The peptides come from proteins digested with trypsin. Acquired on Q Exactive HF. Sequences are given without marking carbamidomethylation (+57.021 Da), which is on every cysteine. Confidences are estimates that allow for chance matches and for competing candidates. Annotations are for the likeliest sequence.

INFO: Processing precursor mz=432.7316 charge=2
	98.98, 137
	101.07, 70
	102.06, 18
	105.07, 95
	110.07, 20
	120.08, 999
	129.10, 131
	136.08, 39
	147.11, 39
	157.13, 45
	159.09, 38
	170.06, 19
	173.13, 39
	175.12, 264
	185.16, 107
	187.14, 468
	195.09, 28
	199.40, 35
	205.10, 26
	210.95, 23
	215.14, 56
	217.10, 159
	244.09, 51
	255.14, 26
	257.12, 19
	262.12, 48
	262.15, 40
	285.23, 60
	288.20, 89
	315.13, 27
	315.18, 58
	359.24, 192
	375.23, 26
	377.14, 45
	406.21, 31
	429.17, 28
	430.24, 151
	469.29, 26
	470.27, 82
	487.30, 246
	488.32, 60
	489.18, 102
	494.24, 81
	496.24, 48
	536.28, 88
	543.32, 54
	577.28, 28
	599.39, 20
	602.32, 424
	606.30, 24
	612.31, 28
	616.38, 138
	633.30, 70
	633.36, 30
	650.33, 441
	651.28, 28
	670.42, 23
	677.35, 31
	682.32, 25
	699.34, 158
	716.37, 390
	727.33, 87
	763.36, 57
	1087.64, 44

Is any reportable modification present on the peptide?
None to report.

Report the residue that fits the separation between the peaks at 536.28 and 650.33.
They sit 114.05 apart, and that matches asparagine (N) (residue mass 114.04).

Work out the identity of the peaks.
187.14 a2 | 650.33 y5 | 175.12 y1 | 536.28 y4 | 633.30 y5-NH3 | 215.14 b2 | 136.08 immonium Y | 255.14 y2-NH3

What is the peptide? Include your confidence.
TINYTPR
Reliability: strong
Not ruled out: none in contention
Apparently also in the isolation window: FNDQAIR/2 at m/z 432.22, with 262.12 b2 | 288.20 y2 | 359.24 y3 | 377.14 b3 | 487.30 y4 | 602.32 y5 | 716.37 y6